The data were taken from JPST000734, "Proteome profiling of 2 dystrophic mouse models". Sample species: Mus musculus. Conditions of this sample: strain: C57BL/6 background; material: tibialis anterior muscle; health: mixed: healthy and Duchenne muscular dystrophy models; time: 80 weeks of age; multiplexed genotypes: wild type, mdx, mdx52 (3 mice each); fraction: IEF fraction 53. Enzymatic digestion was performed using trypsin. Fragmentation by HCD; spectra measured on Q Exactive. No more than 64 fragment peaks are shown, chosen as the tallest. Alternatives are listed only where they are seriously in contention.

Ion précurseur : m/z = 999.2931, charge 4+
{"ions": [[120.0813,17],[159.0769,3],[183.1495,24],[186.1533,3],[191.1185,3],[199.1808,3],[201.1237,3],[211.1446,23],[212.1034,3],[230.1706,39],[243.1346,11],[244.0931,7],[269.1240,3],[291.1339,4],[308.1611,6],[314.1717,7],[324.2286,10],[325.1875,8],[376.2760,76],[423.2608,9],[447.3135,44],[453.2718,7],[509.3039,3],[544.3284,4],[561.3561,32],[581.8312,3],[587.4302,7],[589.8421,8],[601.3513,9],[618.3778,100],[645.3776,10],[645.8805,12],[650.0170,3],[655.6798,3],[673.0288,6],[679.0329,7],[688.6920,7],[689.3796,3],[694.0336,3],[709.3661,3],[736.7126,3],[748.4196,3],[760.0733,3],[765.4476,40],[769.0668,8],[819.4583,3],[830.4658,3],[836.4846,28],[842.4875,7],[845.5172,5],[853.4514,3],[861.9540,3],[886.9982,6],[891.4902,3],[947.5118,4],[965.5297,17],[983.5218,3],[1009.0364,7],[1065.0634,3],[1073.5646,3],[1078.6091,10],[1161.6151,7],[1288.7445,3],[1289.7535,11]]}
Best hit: (tmt)-KEEATSGK(tmt)M(ox)QGTLEDQIISANPLLEAFGNAK(tmt)
Confidence in the match: 90%
Alternative assignments: nothing close
PTMs: a TMT 6/10/11-plex tag on the N-terminus, a TMT 6/10/11-plex tag on K8, oxidation on M9 and a TMT 6/10/11-plex tag on K31
Chemical formula: C165[13C]12H292N41[15N]3O57S
Theoretical neutral mass: 3993.1337 Da
Precursor mass error: +2.4 ppm
Share of listed intensity explained: 80%
Bonds covered: 13 of 30
Stretches of unproven order: K1-K8, M9-T12, L13-E14, D15-Q16, I17-N21, P22-L23
Explained peaks: 120.0813 immonium F; 159.0769 int GT; 183.1495 int PL-CO; 201.1237 int IS; 211.1446 int PL; 212.1034 int NP; 230.1706 whole tag; 243.1346 int LE; 244.0931 int DQ; 314.1717 int LEA; 324.2286 int PLL; 325.1875 int NPL; 376.2760 y1+; 447.3135 y2+; 453.2718 int PLLE; 544.3284 y3-NH3+; 561.3561 y3+; 601.3513 y4-NH3+; 618.3778 y4+; 645.3776 b8++; 645.8805 b8++ 13C; 655.6798 b14+++; 736.7126 b16+++; 748.4196 y5-NH3+; 765.4476 y5+; 819.4583 y6-NH3+; 836.4846 y6+; 853.4514 b12-NH3++; 861.9540 b12++; 947.5118 y7-H2O+; 965.5297 y7+; 1078.6091 y8+; 1288.7445 y10+; 1289.7535 b8+